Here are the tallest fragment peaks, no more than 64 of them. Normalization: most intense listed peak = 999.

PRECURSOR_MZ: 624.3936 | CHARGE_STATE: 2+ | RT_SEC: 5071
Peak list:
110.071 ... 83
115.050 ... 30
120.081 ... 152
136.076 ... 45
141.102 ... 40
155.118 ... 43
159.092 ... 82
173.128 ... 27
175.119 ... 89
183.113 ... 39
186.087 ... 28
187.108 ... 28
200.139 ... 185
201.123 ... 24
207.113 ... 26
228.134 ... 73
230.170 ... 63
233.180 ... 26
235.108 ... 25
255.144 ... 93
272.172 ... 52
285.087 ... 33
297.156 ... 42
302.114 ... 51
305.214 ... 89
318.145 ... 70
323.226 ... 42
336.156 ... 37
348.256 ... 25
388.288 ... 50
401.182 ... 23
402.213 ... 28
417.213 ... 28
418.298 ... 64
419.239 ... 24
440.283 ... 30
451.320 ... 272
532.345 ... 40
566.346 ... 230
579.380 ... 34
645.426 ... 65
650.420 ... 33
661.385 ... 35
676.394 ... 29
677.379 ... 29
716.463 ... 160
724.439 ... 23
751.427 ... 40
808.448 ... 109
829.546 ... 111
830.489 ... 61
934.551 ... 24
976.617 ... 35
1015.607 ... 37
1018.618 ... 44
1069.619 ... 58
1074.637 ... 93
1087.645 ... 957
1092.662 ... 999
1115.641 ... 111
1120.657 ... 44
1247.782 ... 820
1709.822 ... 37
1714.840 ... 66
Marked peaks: 120.081: imm(F), 175.119: y1, 255.144: y2-NH3, 272.172: y2, 305.214: intact tag, 402.213: y3-NH3, 418.298: b1, 419.239: y3, 532.345: b2, 645.426: b3, 716.463: b4, 829.546: b5, 830.489: y7, 976.617: b6, 1247.782: prec
Hits:
- (+304.21)-LNLALFPR | confident, 99%
Chemical formula: C53[13C]7H99N13[15N]2O13
Mass error: +0.3 ppm
Intensity explained: 29%
Cleavages seen: 7 of 7
Organism: Rattus norvegicus
Precursor neutral mass: 1246.773 Da
Residues whose order the peaks leave open: none

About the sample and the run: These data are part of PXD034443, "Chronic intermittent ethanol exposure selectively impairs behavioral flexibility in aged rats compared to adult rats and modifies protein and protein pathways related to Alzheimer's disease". The sample was sourced from Rattus norvegicus. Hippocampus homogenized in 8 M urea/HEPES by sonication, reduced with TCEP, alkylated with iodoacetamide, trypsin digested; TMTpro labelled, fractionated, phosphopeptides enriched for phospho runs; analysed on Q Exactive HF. Sample details: material: hippocampus; time: young adult (8 weeks old at start); tmt mix: ethanol gavage and water gavage rats; fraction: 24. Proteins were proteolysed with trypsin. Run on Q Exactive HF.